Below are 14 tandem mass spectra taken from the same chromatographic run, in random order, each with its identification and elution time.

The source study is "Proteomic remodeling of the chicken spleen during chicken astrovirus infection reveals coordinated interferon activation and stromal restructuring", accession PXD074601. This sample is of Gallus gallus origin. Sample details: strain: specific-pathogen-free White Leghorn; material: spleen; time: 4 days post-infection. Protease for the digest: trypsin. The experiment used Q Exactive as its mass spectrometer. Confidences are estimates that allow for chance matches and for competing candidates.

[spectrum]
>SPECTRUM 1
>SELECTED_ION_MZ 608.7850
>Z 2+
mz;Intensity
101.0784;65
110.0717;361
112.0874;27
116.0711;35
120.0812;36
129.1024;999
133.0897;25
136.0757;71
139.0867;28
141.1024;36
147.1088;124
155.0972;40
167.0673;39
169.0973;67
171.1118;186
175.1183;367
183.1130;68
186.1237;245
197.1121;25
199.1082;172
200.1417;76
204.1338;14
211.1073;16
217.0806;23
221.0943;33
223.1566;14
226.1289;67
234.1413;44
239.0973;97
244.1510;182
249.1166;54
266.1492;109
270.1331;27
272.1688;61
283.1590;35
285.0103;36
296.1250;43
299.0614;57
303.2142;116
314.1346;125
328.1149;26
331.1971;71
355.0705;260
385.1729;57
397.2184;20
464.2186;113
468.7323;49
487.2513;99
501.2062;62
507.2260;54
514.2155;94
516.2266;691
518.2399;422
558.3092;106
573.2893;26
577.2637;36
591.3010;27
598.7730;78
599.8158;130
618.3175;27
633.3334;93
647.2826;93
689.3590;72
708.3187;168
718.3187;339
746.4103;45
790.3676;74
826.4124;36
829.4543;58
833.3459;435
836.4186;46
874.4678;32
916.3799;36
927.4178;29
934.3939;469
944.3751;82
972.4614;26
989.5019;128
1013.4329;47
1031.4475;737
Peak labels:
y1+ +R: 175.1183
y4+ +PMD: 518.2399
y5+ +E: 647.2826
y6+ +A: 718.3187
y7+ +D: 833.3459
y8+ +T: 934.3939
y9+ +P: 1031.4475
y9++: 516.2266
b2+ +GK: 186.1237
b9+: 927.4178
b9++: 464.2186
y8-H2O+: 916.3799
y9-H2O+: 1013.4329
y9-H2O++: 507.2260
b2-NH3+: 169.0973
b3-NH3+: 266.1492
int. PT-CO: 171.1118
int. PT: 199.1082
int. TD: 217.0806
int. PTD-H2O: 296.1250
int. PTD: 314.1346
int. PTDA: 385.1729
int. PTDAE: 514.2155
immonium R-NH3: 112.0874
Leading candidate: GKPTDAEPMDR
Est. probability: 99%
Eluted at 22.1 min

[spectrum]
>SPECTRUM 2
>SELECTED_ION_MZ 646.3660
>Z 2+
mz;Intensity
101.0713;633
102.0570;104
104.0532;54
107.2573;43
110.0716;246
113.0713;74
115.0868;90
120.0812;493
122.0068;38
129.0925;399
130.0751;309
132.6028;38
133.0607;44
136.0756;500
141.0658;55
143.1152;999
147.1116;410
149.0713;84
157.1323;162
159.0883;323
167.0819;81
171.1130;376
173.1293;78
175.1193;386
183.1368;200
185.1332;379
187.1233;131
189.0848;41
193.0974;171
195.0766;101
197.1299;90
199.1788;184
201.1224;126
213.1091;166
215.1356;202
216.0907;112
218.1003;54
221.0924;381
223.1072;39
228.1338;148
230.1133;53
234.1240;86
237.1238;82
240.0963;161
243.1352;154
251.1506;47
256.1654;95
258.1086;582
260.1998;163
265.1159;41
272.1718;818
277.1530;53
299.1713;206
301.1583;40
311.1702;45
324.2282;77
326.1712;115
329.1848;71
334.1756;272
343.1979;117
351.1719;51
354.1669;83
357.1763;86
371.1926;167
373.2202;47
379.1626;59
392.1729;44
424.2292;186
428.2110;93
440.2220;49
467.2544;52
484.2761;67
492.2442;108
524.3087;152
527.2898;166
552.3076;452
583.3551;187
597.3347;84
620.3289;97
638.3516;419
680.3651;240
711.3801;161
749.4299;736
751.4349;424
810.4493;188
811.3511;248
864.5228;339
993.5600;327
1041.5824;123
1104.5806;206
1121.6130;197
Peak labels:
y1+ +K: 147.1116
y2+ +L: 260.1998
y4+ +TY: 524.3087
y5+ +N: 638.3516
y6+ +I: 751.4349
y7+ +L: 864.5228
y8+ +E: 993.5600
y9+ +Q: 1121.6130
b2+ +AV: 171.1130
b3+ +Q: 299.1713
b4+ +E: 428.2110
y5-NH3++: 311.1702
y9-H2O++: 552.3076
a2+: 143.1152
int. INT: 329.1848
int. VQE: 357.1763
int. QEL: 371.1926
int. NTY: 379.1626
int. QELI: 484.2761
int. INTY: 492.2442
immonium Q: 101.0713
immonium Y: 136.0756
Leading candidate: AVQELINTYLK
Est. probability: 99%
Eluted at 111.0 min

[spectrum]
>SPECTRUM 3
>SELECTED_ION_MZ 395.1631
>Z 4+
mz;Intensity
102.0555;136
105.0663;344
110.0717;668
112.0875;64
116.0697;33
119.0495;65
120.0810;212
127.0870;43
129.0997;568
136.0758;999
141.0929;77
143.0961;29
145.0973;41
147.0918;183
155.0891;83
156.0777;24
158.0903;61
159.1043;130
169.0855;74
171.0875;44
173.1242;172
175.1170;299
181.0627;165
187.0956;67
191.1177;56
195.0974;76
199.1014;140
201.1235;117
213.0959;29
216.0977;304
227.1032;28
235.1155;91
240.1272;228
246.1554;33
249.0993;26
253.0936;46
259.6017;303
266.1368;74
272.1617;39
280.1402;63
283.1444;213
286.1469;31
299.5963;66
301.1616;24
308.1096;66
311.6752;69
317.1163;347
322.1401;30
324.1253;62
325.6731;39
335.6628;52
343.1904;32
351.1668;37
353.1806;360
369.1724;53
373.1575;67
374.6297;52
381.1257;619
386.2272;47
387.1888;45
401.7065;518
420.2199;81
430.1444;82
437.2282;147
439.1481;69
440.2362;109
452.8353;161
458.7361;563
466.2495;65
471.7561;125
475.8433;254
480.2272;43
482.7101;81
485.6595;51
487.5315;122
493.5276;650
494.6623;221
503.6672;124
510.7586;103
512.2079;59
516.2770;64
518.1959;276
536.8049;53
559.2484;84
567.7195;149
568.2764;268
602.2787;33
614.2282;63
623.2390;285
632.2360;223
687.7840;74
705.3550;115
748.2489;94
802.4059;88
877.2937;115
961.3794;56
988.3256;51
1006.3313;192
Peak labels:
y1+ +R: 175.1170
y4+ +HGC(mmts): 518.1959
y4++: 259.6017
y5++ +D: 317.1163
y6+ +D: 748.2489
y6++: 374.6297
y7+ +E: 877.2937
y7++: 439.1481
y8+ +E: 1006.3313
y8++: 503.6672
y9++ +K: 567.7195
y10++ +E: 632.2360
y12+++ +SQ: 493.5276
y1-NH3+: 158.0903
y5-H2O++: 308.1096
y7-H2O++: 430.1444
y8-H2O+: 988.3256
y8-H2O++: 494.6623
y10-H2O++: 623.2390
int. EKE: 387.1888
immonium E: 102.0555
immonium H: 110.0717
immonium R-NH3: 112.0875
Leading candidate: VSQEKEEDDHGC(mmts)R
Est. probability: 99%
Eluted at 19.1 min

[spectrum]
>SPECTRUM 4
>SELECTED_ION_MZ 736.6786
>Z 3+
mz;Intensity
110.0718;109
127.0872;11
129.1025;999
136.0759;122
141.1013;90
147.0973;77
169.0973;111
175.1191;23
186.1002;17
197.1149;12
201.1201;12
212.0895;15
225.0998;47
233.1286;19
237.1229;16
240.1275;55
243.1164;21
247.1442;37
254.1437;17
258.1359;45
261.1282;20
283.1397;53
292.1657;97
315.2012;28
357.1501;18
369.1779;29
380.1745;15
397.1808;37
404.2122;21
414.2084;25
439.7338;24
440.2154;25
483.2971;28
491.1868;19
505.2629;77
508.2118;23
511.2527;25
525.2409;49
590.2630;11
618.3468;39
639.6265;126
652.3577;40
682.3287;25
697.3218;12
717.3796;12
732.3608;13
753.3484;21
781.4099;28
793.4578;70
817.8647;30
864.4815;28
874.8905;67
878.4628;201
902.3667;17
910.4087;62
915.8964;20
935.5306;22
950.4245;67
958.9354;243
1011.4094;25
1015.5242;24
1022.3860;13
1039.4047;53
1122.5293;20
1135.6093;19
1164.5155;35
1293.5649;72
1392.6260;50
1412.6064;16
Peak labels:
y3+ +QEK: 404.2122
y4+ +T: 505.2629
y5+ +L: 618.3468
y6+ +Y: 781.4099
y7+ +P: 878.4628
y7++: 439.7338
y8+ +H: 1015.5242
y9+ +C(mmts): 1164.5155
y10+ +E: 1293.5649
y11+ +V: 1392.6260
y13++ +NQ: 817.8647
y14++ +N: 874.8905
y15++ +A: 910.4087
y16++ +P: 958.9354
y16+++: 639.6265
y17+++ +K: 682.3287
b2+ +YK: 292.1657
y1-H2O+: 129.1025
y16-NH3++: 950.4245
int. PAN: 283.1397
int. NNQ: 357.1501
int. PANN: 397.1808
int. PANNQ: 525.2409
int. PYLTQE: 732.3608
immonium H: 110.0718
immonium Y: 136.0759
Leading candidate: YKPANNQVEC(mmts)HPYLTQEK
Est. probability: 99%
Eluted at 58.6 min

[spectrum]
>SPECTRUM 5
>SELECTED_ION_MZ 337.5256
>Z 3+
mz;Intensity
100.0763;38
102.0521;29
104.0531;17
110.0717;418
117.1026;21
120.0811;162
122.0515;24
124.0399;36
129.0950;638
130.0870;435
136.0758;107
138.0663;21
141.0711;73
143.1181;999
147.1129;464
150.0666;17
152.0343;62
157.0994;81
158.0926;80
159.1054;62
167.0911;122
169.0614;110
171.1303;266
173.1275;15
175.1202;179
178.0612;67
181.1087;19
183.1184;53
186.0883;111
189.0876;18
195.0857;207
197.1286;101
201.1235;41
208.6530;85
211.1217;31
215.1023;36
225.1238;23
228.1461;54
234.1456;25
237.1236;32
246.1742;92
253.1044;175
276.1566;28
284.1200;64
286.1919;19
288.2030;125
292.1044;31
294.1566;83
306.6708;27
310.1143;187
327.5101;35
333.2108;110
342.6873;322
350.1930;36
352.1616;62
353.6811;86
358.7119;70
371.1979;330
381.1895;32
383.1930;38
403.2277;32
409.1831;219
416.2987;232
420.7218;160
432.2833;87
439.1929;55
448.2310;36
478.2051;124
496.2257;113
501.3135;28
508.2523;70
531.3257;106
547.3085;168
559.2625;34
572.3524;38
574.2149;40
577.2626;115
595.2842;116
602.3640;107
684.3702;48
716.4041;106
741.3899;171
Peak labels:
y1+ +K: 147.1129
y3+ +SV: 333.2108
y4+ +V: 432.2833
y5+ +D: 547.3085
y6+ +H: 684.3702
y6++: 342.6873
y7+ +G: 741.3899
y7++: 371.1979
y1-NH3+: 130.0870
a2+: 143.1181
int. VGH: 294.1566
int. GHD: 310.1143
int. HDV: 352.1616
int. VGHD: 409.1831
int. HDVS: 439.1929
immonium H: 110.0717
Leading candidate: AVVGHDVSVK
Est. probability: 99%
Eluted at 28.7 min

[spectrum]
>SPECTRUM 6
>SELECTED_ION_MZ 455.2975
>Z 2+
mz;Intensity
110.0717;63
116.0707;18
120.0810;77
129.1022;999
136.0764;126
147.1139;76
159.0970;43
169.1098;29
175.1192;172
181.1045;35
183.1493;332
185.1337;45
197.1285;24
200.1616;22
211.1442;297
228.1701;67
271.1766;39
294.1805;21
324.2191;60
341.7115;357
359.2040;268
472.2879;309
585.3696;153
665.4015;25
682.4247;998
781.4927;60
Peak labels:
y1+ +R: 175.1192
y3+ +PS: 359.2040
y4+ +I: 472.2879
y5+ +I: 585.3696
y6+ +P: 682.4247
y7+ +V: 781.4927
b2+ +KV: 228.1701
y6-NH3+: 665.4015
b2-NH3+: 211.1442
int. VP: 197.1285
Leading candidate: KVPIIPSR
Est. probability: 99%
Eluted at 41.8 min

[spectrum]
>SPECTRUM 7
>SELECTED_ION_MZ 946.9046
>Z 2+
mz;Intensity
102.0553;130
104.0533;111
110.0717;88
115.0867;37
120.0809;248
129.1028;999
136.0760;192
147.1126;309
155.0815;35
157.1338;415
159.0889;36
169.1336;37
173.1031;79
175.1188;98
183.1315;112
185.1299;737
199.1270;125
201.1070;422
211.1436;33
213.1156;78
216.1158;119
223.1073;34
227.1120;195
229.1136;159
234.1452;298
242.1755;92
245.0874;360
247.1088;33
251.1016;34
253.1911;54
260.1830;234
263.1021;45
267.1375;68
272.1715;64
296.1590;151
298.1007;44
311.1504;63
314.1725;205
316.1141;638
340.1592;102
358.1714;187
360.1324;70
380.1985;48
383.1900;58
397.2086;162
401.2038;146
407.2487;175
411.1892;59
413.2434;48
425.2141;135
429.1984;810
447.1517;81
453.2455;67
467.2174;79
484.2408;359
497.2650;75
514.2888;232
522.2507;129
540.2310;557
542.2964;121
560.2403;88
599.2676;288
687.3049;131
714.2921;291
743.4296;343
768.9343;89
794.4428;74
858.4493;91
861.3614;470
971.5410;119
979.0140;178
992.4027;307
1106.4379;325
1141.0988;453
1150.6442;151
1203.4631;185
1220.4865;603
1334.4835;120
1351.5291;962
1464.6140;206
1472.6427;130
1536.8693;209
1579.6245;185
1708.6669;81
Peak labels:
y1+ +K: 147.1126
y2+ +S: 234.1452
y3+ +Y: 397.2086
y4+ +S: 484.2408
y5+ +D: 599.2676
y6+ +D: 714.2921
y7+ +F: 861.3614
y8+ +M: 992.4027
y9+ +N: 1106.4379
y10+ +N: 1220.4865
y11+ +M: 1351.5291
y12+ +I: 1464.6140
y14+ +ED: 1708.6669
b2+ +LA: 185.1299
b3+ +E: 314.1725
b4+ +D: 429.1984
y1-H2O+: 129.1028
y4-NH3+: 467.2174
y10-NH3+: 1203.4631
b3-H2O+: 296.1590
b4-H2O+: 411.1892
a2+: 157.1338
a4+: 401.2038
int. SY-CO: 223.1073
int. SY: 251.1016
int. FD: 263.1021
int. AED-H2O: 298.1007
int. AED: 316.1141
int. MNN: 360.1324
immonium E: 102.0553
immonium M: 104.0533
immonium F: 120.0809
immonium Y: 136.0760
Leading candidate: LAEDIMNNMFDDSYSK
Est. probability: 99%
Likely co-fragmented peptide: DIKPQNLLLDPDTAVLK [z=2] - y7+ 743.4296, y9+ 971.5410, b10+ 1150.6442, y14+ 1536.8693
Eluted at 121.2 min

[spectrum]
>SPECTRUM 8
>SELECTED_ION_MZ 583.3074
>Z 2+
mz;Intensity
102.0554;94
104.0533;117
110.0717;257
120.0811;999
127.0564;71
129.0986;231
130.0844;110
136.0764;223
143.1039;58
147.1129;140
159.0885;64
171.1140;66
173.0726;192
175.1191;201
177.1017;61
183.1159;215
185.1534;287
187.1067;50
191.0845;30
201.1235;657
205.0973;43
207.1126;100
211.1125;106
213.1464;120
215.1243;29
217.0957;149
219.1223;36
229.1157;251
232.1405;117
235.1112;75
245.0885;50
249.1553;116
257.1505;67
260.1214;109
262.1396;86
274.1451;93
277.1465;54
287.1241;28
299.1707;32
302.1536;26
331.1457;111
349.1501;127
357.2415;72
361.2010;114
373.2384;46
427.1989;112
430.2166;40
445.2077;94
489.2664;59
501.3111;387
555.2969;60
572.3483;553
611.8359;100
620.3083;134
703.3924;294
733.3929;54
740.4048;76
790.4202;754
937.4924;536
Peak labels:
y1+ +R: 175.1191
y5+: 501.3111
y6+ +A: 572.3483
y7+ +M: 703.3924
y8+ +S: 790.4202
y9+ +F: 937.4924
b2+ +EV: 229.1157
b4-H2O+: 445.2077
a1+: 102.0554
a2+: 201.1235
int. AGAV: 299.1707
immonium M: 104.0533
immonium F: 120.0811
Leading candidate: EVFSMAGAVVR
Est. probability: 99%
Eluted at 88.6 min

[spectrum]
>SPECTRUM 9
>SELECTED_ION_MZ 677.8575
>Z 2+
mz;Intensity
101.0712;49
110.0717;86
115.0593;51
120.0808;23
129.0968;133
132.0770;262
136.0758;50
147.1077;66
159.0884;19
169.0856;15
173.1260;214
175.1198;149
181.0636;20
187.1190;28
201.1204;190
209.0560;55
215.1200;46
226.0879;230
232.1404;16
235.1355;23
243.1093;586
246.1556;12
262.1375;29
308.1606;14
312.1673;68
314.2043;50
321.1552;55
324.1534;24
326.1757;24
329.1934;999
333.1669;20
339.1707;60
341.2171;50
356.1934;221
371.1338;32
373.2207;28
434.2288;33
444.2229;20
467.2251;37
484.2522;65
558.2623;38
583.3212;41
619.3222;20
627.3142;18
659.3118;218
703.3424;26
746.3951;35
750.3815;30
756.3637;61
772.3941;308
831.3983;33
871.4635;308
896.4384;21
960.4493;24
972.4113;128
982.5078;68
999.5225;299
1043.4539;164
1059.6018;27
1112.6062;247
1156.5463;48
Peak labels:
y1+ +R: 175.1198
y2+ +G: 232.1404
y3+ +P: 329.1934
y4+ +D: 444.2229
y5+ +N: 558.2623
y6+ +T: 659.3118
y7+ +I: 772.3941
y8+ +V: 871.4635
y9+ +Q: 999.5225
y10+ +L: 1112.6062
b2+ +NQ: 243.1093
b3+ +L: 356.1934
b4+ +Q: 484.2522
b5+ +V: 583.3212
y3-NH3+: 312.1673
y6-H2O++: 321.1552
b3-NH3+: 339.1707
b4-NH3+: 467.2251
int. LQV: 341.2171
immonium Q: 101.0712
Leading candidate: NQLQVITNDPGR
Est. probability: 99%
Eluted at 58.0 min

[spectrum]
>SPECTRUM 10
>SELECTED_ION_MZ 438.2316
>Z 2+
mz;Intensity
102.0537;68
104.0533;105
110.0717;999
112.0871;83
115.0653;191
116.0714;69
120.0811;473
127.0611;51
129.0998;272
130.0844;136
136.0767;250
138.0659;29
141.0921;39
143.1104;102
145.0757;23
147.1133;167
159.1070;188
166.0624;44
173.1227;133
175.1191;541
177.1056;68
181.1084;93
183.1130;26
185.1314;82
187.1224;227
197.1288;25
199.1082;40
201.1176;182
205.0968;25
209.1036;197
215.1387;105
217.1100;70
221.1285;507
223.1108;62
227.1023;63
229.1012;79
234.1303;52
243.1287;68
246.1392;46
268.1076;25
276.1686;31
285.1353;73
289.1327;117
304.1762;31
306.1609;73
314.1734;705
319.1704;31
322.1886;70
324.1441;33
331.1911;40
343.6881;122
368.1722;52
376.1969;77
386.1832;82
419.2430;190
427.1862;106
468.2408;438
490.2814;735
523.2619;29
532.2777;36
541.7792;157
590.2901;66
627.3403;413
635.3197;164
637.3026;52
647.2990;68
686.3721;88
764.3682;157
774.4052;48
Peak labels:
y1+ +R: 175.1191
y2+ +M: 306.1609
y3+ +I: 419.2430
y4+ +A: 490.2814
y5+ +H: 627.3403
y5++: 314.1734
y6+ +F: 774.4052
b3+ +TFH: 386.1832
y2-NH3+: 289.1327
b3-H2O+: 368.1722
a2+: 221.1285
int. HA-CO: 181.1084
int. HA: 209.1036
int. FH: 285.1353
int. HAI: 322.1886
immonium M: 104.0533
immonium H: 110.0717
immonium R-NH3: 112.0871
immonium F: 120.0811
Leading candidate: TFHAIMR
Est. probability: 99%
Eluted at 36.4 min

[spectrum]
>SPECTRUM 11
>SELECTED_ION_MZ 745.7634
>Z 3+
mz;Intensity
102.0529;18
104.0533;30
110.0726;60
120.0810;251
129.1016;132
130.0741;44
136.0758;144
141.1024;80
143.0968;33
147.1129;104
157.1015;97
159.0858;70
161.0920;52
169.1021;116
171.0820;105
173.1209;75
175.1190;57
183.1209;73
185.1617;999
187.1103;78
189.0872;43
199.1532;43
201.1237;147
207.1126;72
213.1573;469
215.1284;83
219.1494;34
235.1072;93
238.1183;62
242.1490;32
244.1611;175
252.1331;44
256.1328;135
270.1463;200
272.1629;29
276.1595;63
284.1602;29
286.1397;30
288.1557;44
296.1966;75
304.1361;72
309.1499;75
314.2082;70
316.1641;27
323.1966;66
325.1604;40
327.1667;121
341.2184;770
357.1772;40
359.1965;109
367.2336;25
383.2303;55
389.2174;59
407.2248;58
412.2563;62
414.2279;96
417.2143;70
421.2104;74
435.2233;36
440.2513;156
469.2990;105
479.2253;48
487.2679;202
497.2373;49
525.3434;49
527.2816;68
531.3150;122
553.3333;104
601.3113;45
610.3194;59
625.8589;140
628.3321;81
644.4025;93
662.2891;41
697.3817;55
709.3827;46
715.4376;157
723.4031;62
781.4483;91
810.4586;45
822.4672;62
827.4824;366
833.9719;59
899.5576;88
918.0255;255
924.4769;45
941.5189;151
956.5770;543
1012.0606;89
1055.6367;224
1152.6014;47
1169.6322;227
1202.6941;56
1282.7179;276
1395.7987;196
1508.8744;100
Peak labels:
y1+ +K: 147.1129
y2+ +P: 244.1611
y3+ +P: 341.2184
y7+: 827.4824
y8+ +N: 941.5189
y10+ +DL: 1169.6322
y11+ +L: 1282.7179
y12+ +L: 1395.7987
y13+ +L: 1508.8744
y15++ +SA: 833.9719
y17++ +PA: 918.0255
y19++ +TS: 1012.0606
b2+ +VL: 213.1573
b3+ +T: 314.2082
y1-H2O+: 129.1016
y7-NH3+: 810.4586
y10-NH3+: 1152.6014
y14-H2O++: 781.4483
b3-H2O+: 296.1966
b4-H2O+: 383.2303
b8-H2O+: 709.3827
b9-H2O+: 822.4672
a2+: 185.1617
int. TS-CO: 161.0920
int. TS: 189.0872
int. SAL: 272.1629
int. TSP: 286.1397
int. PASA: 327.1667
int. TSPA: 357.1772
int. PASAL: 440.2513
int. PNFK: 487.2679
int. PASALL: 553.3333
immonium F: 120.0810
Leading candidate: VLTSPASALLLDLNPNFKPPK
Est. probability: 99%
Eluted at 146.2 min

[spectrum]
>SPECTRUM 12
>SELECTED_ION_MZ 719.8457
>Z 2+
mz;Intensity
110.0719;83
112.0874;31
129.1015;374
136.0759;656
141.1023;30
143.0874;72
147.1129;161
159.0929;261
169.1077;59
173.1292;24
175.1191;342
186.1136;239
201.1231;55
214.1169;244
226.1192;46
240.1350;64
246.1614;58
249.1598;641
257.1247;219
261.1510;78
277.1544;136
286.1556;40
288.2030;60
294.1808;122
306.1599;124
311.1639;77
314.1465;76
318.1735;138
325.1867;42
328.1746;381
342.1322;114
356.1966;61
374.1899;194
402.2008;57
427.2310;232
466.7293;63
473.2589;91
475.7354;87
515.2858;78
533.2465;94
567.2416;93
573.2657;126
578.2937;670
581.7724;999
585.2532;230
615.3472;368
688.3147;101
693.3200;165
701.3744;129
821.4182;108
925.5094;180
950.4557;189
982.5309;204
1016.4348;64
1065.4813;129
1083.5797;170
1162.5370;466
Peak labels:
y1+ +K: 147.1129
y3+ +GN: 318.1735
y5+ +PY: 578.2937
y6+ +D: 693.3200
y7+ +K: 821.4182
y8+ +E: 950.4557
y8++: 475.7354
y9+ +D: 1065.4813
y9++: 533.2465
y10+ +P: 1162.5370
y10++: 581.7724
b2+ +YL: 277.1544
y1-H2O+: 129.1015
y8-H2O++: 466.7293
b3-H2O+: 356.1966
a2+: 249.1598
int. PDE: 342.1322
int. PDEKD: 585.2532
immonium Y: 136.0759
Leading candidate: YLPDEKDPYGNK
Est. probability: 99%
Eluted at 40.4 min

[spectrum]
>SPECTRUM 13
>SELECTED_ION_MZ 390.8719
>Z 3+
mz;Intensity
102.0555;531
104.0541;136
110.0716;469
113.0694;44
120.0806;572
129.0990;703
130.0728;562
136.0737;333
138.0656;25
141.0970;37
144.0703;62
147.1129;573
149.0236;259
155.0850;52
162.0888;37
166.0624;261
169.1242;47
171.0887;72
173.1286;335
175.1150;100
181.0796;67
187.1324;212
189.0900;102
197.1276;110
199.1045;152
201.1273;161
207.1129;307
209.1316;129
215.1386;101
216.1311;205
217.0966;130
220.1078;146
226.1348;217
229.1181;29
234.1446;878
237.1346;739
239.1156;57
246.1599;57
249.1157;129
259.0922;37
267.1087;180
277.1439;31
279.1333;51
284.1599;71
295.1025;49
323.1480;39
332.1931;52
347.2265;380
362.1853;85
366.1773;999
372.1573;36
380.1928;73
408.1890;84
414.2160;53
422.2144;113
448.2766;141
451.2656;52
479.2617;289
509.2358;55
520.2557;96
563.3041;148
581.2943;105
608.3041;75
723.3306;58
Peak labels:
y1+ +K: 147.1129
y2+ +S: 234.1446
y3+ +L: 347.2265
y4+ +T: 448.2766
y5+ +D: 563.3041
b2+ +VH: 237.1346
b3+ +E: 366.1773
b4+ +L: 479.2617
b5+ +E: 608.3041
b6+ +D: 723.3306
a4+: 451.2656
int. HEL-H2O: 362.1853
int. HEL: 380.1928
int. HELE: 509.2358
immonium E: 102.0555
immonium H: 110.0716
Leading candidate: VHELEDTLSK
Est. probability: 99%
Eluted at 39.6 min

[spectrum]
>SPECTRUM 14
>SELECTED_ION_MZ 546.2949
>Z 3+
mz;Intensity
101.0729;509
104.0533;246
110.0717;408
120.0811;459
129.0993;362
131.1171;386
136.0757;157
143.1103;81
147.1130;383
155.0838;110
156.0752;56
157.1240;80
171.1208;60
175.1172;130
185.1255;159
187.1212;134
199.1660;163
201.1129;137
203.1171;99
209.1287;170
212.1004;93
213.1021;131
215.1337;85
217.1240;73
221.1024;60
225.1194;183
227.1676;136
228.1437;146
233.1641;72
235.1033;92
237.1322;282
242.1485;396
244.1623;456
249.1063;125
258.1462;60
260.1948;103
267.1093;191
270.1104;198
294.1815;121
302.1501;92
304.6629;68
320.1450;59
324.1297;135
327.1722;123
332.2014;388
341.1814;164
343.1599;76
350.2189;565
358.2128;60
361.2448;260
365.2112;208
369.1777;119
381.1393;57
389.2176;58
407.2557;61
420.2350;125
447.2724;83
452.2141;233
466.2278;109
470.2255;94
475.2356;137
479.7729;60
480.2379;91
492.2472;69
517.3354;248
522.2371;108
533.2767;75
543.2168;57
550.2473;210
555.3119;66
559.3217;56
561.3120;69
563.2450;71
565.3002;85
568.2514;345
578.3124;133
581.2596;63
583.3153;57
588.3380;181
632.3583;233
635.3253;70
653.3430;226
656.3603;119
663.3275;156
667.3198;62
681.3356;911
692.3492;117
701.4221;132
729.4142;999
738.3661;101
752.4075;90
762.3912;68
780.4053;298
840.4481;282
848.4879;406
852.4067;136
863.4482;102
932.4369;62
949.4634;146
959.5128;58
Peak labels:
y1+ +K: 147.1130
y2+ +L: 260.1948
y3+ +T: 361.2448
y5+ +GV: 517.3354
y6+ +D: 632.3583
y7+ +P: 729.4142
y7++: 365.2112
b2+ +EH: 267.1093
b3+ +G: 324.1297
b5+ +PF: 568.2514
b6+ +L: 681.3356
b7+ +V: 780.4053
y8-NH3+: 840.4481
y8-H2O++: 420.2350
b6-H2O+: 663.3275
b7-H2O+: 762.3912
a6+: 653.3430
a7+: 752.4075
int. GVT: 258.1462
int. PDG: 270.1104
int. GPF: 302.1501
int. PFL: 358.2128
int. PDGV: 369.1777
int. PDGVT: 470.2255
immonium H: 110.0717
immonium F: 120.0811
Leading candidate: EHGPFLVQPDGVTLK
Est. probability: 99%
Eluted at 89.3 min